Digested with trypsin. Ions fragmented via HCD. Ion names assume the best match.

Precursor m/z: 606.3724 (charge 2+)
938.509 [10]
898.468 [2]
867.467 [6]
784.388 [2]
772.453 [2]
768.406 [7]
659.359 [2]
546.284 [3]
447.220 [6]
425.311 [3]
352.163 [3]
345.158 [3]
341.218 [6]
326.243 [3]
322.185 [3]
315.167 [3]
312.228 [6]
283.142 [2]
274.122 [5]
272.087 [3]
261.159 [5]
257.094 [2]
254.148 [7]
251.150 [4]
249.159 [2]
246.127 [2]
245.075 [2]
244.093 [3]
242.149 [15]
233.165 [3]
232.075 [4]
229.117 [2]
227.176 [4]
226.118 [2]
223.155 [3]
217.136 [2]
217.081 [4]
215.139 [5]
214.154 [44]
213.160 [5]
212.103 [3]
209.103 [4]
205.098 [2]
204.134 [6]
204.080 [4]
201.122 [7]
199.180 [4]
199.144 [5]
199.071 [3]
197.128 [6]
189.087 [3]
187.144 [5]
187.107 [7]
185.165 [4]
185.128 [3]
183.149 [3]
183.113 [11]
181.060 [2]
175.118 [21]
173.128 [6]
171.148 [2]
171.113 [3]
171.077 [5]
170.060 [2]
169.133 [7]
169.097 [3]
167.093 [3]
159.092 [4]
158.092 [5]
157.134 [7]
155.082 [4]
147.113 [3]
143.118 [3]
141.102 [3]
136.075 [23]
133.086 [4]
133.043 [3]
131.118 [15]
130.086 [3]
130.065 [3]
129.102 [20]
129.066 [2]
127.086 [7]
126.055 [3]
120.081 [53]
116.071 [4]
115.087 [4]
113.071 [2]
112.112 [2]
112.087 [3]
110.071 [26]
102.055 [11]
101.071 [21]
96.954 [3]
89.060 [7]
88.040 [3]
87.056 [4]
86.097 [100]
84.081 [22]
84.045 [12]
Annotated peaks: 84.045 immonium E-H2O; 84.081 immonium K-NH3; 86.097 immonium L/I; 87.056 immonium N; 101.071 a1; 102.055 immonium E; 129.066 b1; 129.102 y1-H2O; 130.086 y1-NH3; 147.113 y1; 187.107 y2-NH3; 204.134 y2; 214.154 a2; 242.149 b2; 312.228 internal IVV; 315.167 y3-H2O; 326.243 internal VLL; 341.218 b3; 425.311 internal IVVL; 447.220 y4; 546.284 y5; 772.453 y7
Sequences that fit: {"[+57.0215]-AIVVLLVNEGK": "70%", "anything else": "30%"}